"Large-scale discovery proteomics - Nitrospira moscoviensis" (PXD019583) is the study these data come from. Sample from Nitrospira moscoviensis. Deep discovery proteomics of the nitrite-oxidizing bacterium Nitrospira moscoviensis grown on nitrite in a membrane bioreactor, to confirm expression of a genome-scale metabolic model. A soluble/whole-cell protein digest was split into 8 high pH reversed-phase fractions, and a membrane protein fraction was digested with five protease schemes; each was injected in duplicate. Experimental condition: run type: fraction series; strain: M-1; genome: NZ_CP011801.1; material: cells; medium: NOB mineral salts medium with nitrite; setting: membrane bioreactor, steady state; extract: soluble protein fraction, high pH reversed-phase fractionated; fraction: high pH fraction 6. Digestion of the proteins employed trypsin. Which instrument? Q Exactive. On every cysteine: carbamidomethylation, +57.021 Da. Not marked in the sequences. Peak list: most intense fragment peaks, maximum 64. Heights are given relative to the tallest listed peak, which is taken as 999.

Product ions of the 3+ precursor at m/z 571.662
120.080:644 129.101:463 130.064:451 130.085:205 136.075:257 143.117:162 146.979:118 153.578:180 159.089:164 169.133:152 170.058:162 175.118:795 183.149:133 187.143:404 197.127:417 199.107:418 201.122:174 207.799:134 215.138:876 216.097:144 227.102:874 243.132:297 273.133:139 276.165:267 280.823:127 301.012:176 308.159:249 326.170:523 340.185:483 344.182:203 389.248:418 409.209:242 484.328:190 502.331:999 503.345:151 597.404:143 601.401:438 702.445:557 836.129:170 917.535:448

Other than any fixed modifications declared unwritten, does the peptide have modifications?
No, there is none to report.

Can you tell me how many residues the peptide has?
Residues: 15.

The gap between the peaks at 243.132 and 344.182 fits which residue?
Observed 101.050, residue mass 101.048, matched to threonine (T).

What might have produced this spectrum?
ELTLPELSQTVILTR
Match confidence: 99%

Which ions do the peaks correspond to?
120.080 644 unknown
129.101 463 unknown
130.064 451 unknown
130.085 205 unknown
136.075 257 unknown
143.117 162 unknown
146.979 118 unknown
153.578 180 unknown
159.089 164 unknown
169.133 152 unknown
170.058 162 unknown
175.118 795 y1+
183.149 133 unknown
187.143 404 unknown
197.127 417 unknown
199.107 418 int(PE-CO)
201.122 174 int(LS)
207.799 134 unknown
215.138 876 a2+
216.097 144 int(SQ)
227.102 874 int(PE)
243.132 297 b2+
273.133 139 unknown
276.165 267 y2+
280.823 127 unknown
301.012 176 unknown
308.159 249 unknown
326.170 523 b3-H2O+
340.185 483 int(LPE)
344.182 203 b3+
389.248 418 y3+
409.209 242 unknown
484.328 190 y4-H2O+
502.331 999 y4+
503.345 151 unknown
597.404 143 unknown
601.401 438 y5+
702.445 557 y6+
836.129 170 unknown
917.535 448 y8+

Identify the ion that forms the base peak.
The peak at m/z 502.331 is the ion y4+, which here means the last 4 residues (ILTR), charge 1+.

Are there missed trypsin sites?
Missed sites: 0.

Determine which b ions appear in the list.
b2 and b3.